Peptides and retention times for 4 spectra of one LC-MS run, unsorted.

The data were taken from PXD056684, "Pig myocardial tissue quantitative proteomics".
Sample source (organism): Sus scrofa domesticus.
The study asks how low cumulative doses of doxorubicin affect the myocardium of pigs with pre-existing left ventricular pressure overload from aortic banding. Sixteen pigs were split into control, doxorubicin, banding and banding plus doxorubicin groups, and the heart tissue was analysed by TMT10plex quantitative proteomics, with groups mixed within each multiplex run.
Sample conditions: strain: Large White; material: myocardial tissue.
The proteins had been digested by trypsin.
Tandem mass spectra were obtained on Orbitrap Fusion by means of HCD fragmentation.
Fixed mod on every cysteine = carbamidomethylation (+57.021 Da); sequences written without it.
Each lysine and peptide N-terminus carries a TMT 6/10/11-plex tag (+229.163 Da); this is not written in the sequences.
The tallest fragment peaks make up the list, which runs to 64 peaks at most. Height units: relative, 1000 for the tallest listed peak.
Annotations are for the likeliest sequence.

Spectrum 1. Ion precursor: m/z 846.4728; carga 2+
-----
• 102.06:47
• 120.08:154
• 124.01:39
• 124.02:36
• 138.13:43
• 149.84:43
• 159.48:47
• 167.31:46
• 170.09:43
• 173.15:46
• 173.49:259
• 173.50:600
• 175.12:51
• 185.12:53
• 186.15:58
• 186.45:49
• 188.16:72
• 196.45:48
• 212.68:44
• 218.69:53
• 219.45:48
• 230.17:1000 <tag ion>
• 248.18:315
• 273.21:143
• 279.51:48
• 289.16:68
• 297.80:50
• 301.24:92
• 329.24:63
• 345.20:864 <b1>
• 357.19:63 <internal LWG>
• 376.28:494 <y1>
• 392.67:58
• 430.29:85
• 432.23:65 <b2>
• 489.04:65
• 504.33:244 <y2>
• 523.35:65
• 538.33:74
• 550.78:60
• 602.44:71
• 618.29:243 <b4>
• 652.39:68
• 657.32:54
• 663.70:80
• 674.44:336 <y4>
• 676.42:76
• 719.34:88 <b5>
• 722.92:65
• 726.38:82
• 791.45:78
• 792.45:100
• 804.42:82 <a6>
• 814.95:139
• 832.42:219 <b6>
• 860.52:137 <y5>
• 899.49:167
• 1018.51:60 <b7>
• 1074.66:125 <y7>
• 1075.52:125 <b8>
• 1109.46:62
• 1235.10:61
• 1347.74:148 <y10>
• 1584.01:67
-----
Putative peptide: N(deam)SADTLWGIQK (99%)
RT (min): 141.9

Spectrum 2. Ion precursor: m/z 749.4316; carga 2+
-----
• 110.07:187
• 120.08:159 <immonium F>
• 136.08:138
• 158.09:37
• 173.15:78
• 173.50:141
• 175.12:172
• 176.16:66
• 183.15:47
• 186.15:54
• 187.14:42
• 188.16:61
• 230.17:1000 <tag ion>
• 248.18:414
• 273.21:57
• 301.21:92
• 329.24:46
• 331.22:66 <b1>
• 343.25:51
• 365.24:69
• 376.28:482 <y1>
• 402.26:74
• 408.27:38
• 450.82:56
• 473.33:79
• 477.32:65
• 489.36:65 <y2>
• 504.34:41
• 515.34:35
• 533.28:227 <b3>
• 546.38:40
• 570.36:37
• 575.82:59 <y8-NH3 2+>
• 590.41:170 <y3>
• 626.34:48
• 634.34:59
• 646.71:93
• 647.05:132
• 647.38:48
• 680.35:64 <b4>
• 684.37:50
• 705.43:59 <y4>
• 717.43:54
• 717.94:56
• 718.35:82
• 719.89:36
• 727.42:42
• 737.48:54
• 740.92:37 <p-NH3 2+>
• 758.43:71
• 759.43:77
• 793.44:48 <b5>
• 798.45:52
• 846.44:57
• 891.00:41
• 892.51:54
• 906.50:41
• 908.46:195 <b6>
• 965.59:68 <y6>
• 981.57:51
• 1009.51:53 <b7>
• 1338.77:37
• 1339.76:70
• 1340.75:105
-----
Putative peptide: TSDFLDTIK (99%)
RT (min): 135.1

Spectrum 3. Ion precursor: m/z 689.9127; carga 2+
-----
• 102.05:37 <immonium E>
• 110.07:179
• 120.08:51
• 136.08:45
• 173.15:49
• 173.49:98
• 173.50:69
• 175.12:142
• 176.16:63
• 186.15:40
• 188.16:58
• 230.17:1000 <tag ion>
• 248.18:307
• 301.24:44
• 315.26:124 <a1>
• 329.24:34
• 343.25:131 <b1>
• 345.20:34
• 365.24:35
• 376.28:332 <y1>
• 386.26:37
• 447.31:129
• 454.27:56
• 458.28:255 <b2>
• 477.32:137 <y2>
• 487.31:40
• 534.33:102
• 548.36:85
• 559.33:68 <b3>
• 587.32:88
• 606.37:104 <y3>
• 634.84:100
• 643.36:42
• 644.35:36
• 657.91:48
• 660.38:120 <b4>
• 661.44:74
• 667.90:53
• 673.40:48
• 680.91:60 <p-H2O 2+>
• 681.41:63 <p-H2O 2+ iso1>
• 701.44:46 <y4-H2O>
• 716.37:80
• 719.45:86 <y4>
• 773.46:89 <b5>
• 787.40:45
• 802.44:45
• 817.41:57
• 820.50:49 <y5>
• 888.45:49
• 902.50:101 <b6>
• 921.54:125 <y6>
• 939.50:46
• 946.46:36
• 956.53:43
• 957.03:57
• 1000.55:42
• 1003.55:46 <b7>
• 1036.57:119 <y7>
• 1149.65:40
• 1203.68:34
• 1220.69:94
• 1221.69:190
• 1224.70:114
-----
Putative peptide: IN(deam)TTLETK (99%)
RT (min): 80.4

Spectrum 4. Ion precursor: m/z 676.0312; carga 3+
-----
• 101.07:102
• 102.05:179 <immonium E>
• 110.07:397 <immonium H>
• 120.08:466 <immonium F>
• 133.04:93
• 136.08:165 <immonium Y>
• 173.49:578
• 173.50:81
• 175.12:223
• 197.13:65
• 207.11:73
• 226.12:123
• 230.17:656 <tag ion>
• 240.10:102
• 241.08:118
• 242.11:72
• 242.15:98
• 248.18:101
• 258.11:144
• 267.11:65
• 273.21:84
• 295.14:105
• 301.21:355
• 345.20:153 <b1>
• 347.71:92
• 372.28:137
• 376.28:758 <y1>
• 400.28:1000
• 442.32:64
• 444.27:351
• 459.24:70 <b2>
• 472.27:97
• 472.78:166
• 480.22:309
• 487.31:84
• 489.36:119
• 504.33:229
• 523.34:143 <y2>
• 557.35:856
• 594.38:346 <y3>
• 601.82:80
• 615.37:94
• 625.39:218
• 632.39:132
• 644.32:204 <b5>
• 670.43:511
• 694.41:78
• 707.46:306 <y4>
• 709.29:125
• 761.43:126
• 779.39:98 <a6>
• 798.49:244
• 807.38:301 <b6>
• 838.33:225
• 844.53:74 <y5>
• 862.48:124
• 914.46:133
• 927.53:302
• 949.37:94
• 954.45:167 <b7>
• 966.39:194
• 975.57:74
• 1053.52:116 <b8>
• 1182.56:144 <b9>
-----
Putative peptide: N(deam)NGAGYFVEHLAFK (90%) or NN(deam)GAGYFVEHLAFK (10%)
The fragments leave the site open.
RT (min): 148.1